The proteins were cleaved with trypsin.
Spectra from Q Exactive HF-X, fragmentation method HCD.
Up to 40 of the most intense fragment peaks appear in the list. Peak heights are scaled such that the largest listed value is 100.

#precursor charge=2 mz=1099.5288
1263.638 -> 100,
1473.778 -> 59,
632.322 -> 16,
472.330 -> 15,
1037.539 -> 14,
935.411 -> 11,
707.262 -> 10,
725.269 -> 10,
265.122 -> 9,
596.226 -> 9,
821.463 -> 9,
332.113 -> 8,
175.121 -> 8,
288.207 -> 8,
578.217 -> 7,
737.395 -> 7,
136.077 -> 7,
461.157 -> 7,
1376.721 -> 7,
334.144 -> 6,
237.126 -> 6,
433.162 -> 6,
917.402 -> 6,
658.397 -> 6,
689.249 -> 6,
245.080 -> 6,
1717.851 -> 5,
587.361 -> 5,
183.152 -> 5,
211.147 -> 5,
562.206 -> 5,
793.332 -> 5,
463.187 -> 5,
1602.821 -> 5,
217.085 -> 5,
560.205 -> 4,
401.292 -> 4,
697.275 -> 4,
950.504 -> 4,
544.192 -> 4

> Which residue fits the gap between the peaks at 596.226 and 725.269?
It works out to 129.043, which fits glutamate (E) (residue mass 129.043).

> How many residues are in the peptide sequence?
Residues: 19.

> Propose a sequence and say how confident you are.
YTSEDEPLPESEYADAIIR
Probability correct: 0.99

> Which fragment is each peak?
136.077 -> immonium Y, 175.121 -> y1, 183.152 -> internal PL-CO, 211.147 -> internal PL, 217.085 -> internal SE, 237.126 -> a2, 245.080 -> internal ED, 265.122 -> b2, 288.207 -> y2, 332.113 -> internal SED, 334.144 -> b3-H2O, 401.292 -> y3, 433.162 -> internal TSED, 461.157 -> internal SEDE, 463.187 -> b4-H2O, 472.330 -> y4, 578.217 -> b5-H2O, 587.361 -> y5, 596.226 -> b5, 632.322 -> y11++, 658.397 -> y6, 697.275 -> a6, 707.262 -> b6-H2O, 725.269 -> b6, 737.395 -> y13++, 821.463 -> y7, 917.402 -> b8-H2O, 935.411 -> b8, 950.504 -> y8, 1037.539 -> y9, 1263.638 -> y11, 1376.721 -> y12, 1473.778 -> y13, 1602.821 -> y14, 1717.851 -> y15

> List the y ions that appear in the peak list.
y1, y2, y3, y4, y5, y6, y7, y8, y9, y11, y12, y13, y14 and y15.

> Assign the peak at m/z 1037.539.
The m/z 1037.539 peak is y9, meaning the last 9 residues (SEYADAIIR), charge 1+.